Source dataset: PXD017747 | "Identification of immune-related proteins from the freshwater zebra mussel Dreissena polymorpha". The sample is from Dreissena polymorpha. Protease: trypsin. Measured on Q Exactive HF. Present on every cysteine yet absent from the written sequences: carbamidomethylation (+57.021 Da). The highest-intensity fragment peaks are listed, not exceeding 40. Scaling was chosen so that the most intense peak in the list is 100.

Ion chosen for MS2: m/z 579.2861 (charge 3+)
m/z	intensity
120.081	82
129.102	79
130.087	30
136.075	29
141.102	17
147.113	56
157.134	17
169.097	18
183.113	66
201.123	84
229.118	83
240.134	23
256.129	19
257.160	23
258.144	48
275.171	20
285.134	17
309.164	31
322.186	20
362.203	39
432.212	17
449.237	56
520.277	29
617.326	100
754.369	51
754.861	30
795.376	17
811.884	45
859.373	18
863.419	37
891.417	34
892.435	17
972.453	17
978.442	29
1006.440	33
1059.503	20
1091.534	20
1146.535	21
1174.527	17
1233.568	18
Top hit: LDANIRECFPASSQK
Confidence: 99%
Modifications: only the fixed ones; Elemental formula: C73H118N22O25S; Matched intensity: 67%; Protein: Uncharacterized protein (DPMN_101509, A0A9D4R964); Taxon: Dreissena polymorpha; Observed mass: 1734.836 Da
What each peak is:
ion	m/z
immonium F	120.081
y1-H2O+	129.102
y1-NH3+	130.087
int PA-CO	141.102
y1+	147.113
int PA	169.097
a2+	201.123
b2+	229.118
int PAS	256.129
y2-H2O+	257.160
y2-NH3+	258.144
y2+	275.171
y6++	309.164
y3+	362.203
y4-NH3+	432.212
y4+	449.237
y5+	520.277
y6+	617.326
y13++	754.369
b14++	795.376
y14++	811.884
b8+	972.453